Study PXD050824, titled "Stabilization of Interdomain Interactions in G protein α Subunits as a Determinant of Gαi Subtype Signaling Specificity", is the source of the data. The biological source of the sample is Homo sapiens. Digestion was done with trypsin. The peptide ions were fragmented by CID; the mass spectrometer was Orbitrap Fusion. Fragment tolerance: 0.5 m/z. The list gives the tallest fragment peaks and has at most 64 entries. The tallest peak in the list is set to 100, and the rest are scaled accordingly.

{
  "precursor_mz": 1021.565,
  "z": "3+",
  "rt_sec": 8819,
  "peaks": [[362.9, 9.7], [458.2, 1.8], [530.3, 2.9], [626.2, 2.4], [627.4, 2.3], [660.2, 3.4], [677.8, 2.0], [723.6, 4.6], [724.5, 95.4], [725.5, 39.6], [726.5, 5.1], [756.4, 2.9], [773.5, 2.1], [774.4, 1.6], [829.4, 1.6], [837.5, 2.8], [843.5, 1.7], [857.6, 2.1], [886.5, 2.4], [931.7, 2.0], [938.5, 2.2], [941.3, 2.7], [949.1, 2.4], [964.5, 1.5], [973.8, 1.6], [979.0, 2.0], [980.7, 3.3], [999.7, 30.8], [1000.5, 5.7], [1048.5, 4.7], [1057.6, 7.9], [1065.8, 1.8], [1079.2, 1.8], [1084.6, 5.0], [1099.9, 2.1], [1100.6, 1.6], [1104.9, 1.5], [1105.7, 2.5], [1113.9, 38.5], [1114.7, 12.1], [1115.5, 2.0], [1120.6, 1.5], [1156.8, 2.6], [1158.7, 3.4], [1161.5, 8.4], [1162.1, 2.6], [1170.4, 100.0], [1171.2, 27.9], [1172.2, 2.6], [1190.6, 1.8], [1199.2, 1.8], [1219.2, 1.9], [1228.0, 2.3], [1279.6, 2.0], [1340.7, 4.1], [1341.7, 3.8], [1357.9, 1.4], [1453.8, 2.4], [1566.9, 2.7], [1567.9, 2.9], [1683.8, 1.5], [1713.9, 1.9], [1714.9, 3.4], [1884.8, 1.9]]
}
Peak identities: y3 +PGK[+229.1629] (530.3), y4 +P (627.4), y5 +P (724.5), y5²⁺ (362.9), y6 +L (837.5), b6 (829.4), b7 +G (886.5), b12 (1453.8), b13 +L (1566.9), b14 +F (1713.9), b14²⁺ (857.6), b19²⁺ (1113.9), b20²⁺ +L (1170.4), b17²⁺ or b8 (999.7), y5+i (725.5), b13+i (1567.9)
Candidate: [+229.1629]-QEGLDGGLPEEVLFGNLDLLPPPGK[+229.1629]
Confidence in the match: firm
Modifications: a TMT 6/10/11-plex tag on the N-terminus and a TMT 6/10/11-plex tag on K25 | Molecular formula: C134[13C]8H226N30[15N]2O42 | Theoretical neutral mass: 3061.6741 Da | Explained intensity: 67% | Backbone bonds with an ion: 9 of 24 | Observed mass: 3061.673 Da